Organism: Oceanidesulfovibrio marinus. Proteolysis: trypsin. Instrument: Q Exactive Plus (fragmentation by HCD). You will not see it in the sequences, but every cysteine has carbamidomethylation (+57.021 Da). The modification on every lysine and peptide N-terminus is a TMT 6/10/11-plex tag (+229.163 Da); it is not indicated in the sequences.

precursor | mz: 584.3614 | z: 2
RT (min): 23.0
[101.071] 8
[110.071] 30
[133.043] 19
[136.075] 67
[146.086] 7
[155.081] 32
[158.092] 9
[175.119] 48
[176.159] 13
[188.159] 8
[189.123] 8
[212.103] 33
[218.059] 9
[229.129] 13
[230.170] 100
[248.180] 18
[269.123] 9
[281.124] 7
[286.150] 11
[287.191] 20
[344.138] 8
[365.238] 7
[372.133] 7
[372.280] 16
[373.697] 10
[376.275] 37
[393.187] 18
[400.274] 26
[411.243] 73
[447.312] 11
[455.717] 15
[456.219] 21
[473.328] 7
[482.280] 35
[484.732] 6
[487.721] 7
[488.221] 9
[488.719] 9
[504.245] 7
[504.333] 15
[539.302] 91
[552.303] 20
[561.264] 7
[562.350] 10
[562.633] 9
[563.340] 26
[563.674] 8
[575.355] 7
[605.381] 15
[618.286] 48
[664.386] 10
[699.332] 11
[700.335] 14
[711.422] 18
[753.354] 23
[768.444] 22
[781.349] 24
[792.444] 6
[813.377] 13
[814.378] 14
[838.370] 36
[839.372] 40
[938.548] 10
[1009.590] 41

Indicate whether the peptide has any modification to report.
No reportable modification.

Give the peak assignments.
y(1) = 376.28, y(2) = 447.31, y(3) = 504.33, y(4) = 605.38, y(5) = 768.44, b(1) = 287.19, b(2) = 400.27, b(3) = 563.34, b(4) = 664.39, b(6) = 792.44, a(2) = 372.28, prec-H2O++ = 575.36, imm. Y = 136.08, whole tag = 230.17

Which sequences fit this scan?
GIYTGAK - secure, 99%

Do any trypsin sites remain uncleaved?
No missed sites.

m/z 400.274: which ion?
m/z 400.274, ion b(2), the first 2 residues (GI), charge 1+.

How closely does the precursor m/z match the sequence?
We calculate m/z 584.3605, so the error is +1.5 ppm.